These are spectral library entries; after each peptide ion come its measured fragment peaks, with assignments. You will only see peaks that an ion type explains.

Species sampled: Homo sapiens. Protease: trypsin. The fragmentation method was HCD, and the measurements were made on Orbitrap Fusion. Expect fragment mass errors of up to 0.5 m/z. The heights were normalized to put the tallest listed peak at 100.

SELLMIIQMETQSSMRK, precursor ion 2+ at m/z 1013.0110
129.07 18 y1-H2O
199.17 12 b2-H2O
217.10 45 b2
330.17 75 b3
425.36 16 b4-H2O
443.25 87 b4
444.30 13 b4 iso1
521.31 10 y4
546.36 11 a5
556.30 29 b5-H2O
574.32 68 b5
575.31 14 b5 iso1
608.38 20 y5
659.36 11 a6
669.41 19 b6-H2O
687.37 50 b6
688.41 12 b6 iso1
726.32 13 y12++
736.41 11 y6
800.59 16 b7
837.43 25 y7
838.45 17 y7 iso1
848.59 18 y14++
966.46 46 y8
1097.55 65 y9
1098.50 30 y9 iso1
1207.58 14 y10-H2O
1208.55 15 y10-NH3
1225.60 86 y10
1226.54 44 y10 iso1
1338.71 100 y11
1339.71 57 y11 iso1
1451.79 50 y12
1452.87 30 y12 iso1
1582.82 26 y13
1583.74 18 y13 iso1
Chance of being right: 0.99

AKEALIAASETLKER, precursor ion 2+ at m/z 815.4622
175.08 14 y1
183.14 4 b2-NH3
200.26 14 b2
286.25 6 y2-H2O
304.19 6 y2
329.19 15 b3
400.26 16 b4
485.35 11 a5
513.32 30 b5
514.31 7 b5 iso1
598.44 8 a6
626.39 28 b6
627.41 8 b6 iso1
646.44 7 y5
651.60 8 y12++
697.41 20 b7
698.40 5 b7 iso1
716.00 18 y13++
740.41 5 a8
768.53 13 b8
806.63 14 parent-H2O++
862.49 27 y7
863.49 12 y7 iso1
933.51 47 y8
934.46 20 y8 iso1
1004.57 100 y9
1005.59 52 y9 iso1
1117.65 63 y10
1118.66 38 y10 iso1
1230.75 23 y11
1231.73 11 y11 iso1
1301.74 17 y12
1302.70 13 y12 iso1
1430.86 12 y13
1431.85 8 y13 iso1
Chance of being right: 0.99

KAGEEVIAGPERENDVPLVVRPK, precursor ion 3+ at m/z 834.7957
129.09 94 y1-H2O or b3++
183.21 14 b2-NH3
200.10 21 b2
244.25 17 y2
386.25 23 b4
404.91 17 y7++
515.36 18 b5
614.40 27 b6
727.45 22 b7
792.25 49 y22+++
798.57 84 b15++ or b8
808.52 45 y7
853.19 66 y15++
888.71 70 y16++
907.60 55 y8
908.59 26 y8 iso1
945.14 100 y17++
994.76 46 y18++
1059.01 24 y19++
1123.75 17 y20++
1152.37 72 y21++
1187.88 87 y22++
Chance of being right: 0.99